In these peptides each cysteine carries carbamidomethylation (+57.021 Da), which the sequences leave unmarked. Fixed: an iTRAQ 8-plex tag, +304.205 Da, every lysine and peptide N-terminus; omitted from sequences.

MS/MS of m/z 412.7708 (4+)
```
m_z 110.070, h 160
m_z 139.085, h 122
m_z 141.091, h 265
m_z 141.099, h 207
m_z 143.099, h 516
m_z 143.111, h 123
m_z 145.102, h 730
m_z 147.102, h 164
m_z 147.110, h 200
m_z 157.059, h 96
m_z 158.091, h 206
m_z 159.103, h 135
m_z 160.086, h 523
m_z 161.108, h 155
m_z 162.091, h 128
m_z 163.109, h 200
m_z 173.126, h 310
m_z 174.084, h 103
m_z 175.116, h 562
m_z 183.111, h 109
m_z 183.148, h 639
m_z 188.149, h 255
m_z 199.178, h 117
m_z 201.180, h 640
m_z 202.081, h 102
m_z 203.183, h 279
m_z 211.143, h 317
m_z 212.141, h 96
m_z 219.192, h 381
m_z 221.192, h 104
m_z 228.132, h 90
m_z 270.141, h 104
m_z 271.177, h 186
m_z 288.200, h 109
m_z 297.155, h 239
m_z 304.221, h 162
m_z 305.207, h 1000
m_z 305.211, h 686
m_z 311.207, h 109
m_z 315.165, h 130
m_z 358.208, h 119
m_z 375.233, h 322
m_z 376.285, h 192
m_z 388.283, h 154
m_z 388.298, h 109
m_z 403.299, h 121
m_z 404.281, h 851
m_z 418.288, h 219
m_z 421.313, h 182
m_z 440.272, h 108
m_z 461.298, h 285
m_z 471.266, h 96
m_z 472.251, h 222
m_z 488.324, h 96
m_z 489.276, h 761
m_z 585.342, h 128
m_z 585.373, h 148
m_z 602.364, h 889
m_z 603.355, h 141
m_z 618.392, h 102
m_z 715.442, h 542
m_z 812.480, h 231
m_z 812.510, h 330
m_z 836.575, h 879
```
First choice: VKPLLNSIR [99%]
Modifications: only the fixed ones | Bonds covered: 8 of 8 | From protein: Myosin-9 (Myh9, Q8VDD5) | Location: 834-842 | Taxon: Mus musculus
Annotation: y1-NH3 at 158.091, y1 at 175.116, y2-NH3 at 271.177, y2 at 288.200, int LNS-H2O at 297.155, cleaved tag at 305.211, int LNS at 315.165, y3-NH3 at 358.208, y3 at 375.233, a1 at 376.285, b1 at 404.281, y4-H2O at 471.266, y4-NH3 at 472.251, y4 at 489.276, y5-NH3 at 585.342, y5 at 602.364, y6 at 715.442, y7 at 812.510, b2 at 836.575

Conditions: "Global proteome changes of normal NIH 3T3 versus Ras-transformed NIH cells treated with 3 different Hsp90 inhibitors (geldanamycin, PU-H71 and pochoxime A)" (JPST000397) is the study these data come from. This one is from Mus musculus. Sample details: material: cultured fibroblast cells; time: 24 h treatment; medium: DMEM with 10% fetal bovine serum; mixed in run: normal NIH-3T3 and Ras-transformed NIH-3T3 cells treated with vehicle (DMSO), geldanamycin, PU-H71 or pochoxime A. The peptides come from proteins digested with trypsin. MS used: TripleTOF 5600.